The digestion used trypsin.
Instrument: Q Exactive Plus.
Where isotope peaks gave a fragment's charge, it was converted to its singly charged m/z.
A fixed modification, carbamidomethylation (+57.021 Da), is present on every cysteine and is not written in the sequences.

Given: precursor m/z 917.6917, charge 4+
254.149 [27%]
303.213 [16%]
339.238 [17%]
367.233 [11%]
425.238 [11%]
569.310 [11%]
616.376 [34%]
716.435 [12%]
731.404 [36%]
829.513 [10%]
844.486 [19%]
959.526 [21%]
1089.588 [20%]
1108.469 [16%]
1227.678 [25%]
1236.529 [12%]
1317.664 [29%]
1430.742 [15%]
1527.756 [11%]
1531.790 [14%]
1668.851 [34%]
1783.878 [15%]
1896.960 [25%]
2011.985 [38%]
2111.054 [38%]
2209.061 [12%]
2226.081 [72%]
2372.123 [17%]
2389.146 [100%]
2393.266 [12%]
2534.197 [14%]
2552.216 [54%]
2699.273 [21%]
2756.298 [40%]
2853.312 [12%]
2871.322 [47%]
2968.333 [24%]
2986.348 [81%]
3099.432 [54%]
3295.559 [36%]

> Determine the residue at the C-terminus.
R, arginine.

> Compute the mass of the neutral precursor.
Neutral mass = 4 × (m/z − 1.00728) = 3666.738 Da.

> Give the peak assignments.
303.213 y2, 616.376 y5, 731.404 y6, 844.486 y7, 1317.664 y11, 1430.742 y12, 1531.790 y13, 1668.851 y14, 1783.878 y15, 1896.960 y16, 2011.985 y17, 2111.054 y18, 2226.081 y19, 2389.146 y20, 2552.216 y21, 2699.273 y22, 2756.298 y23, 2871.322 y24, 2986.348 y25, 3099.432 y26, 3295.559 y28, 569.310 b6, 2209.061 y19-NH3, 2372.123 y20-NH3, 2534.197 y21-H2O, 2853.312 y24-H2O, 2968.333 y25-H2O, 254.149 internal GPV, 367.233 internal IGPV, 425.238 internal PVID

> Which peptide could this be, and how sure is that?
MAIGPVIDN(+0.98)GFYYDVDLDHTLTQEDIDALEKR (confidence 0.90)

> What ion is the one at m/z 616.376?
m/z 616.376 represents y5, namely the last 5 residues (ALEKR), charge 1+.